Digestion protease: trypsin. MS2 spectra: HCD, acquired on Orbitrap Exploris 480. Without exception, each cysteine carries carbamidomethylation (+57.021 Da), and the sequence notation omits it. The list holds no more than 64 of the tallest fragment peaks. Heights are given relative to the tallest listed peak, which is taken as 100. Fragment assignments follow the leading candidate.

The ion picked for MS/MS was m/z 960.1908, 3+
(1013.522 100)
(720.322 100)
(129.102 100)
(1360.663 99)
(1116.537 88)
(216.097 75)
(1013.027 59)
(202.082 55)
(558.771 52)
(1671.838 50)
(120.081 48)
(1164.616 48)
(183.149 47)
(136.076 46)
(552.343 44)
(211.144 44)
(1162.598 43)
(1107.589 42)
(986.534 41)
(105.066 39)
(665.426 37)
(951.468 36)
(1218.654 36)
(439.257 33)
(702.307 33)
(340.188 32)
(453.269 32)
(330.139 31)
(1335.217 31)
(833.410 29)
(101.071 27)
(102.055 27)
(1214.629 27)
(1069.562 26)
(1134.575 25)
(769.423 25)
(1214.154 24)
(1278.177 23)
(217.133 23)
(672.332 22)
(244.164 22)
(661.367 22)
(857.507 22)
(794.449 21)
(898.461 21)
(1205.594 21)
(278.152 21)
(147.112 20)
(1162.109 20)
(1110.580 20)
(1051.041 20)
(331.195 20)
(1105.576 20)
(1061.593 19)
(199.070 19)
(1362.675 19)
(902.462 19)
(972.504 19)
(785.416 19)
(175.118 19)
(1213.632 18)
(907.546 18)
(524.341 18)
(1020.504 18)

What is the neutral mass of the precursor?
Taking the proton mass 1.00728 off the m/z and then multiplying by 3 gives 2877.551 Da.

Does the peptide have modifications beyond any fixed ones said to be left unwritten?
The answer is no.

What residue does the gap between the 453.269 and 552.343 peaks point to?
The peaks are 99.074 apart, matching valine (V) with residue mass 99.068.

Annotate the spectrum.
147.112 (y1 +K), 278.152 (y2 +M), 720.322 (y6), 833.410 (y7 +L), 1116.537 (y9 +PW), 558.771 (y9^2+), 1360.663 (y11 +PF), 1671.838 (y14 +PTL), 1051.041 (y18^2+), 1107.589 (y19^2+ +L), 1278.177 (y22^2+ +EVL), 211.144 (b2 +IP), 453.269 (b4 +IE), 552.343 (b5 +V), 665.426 (b6 +L), 907.546 (b8 +LE), 129.102 (y1-H2O), 702.307 (y6-H2O), 183.149 (a2), 524.341 (a5), 340.188 (PIE internal), 439.257 (PIEV internal), 102.055 (imm(E)), 120.081 (imm(F))

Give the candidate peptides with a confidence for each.
IPIEVLLEATKPTLPFPWLPETDMK [firm, 99%]

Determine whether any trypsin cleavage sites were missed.
No missed sites.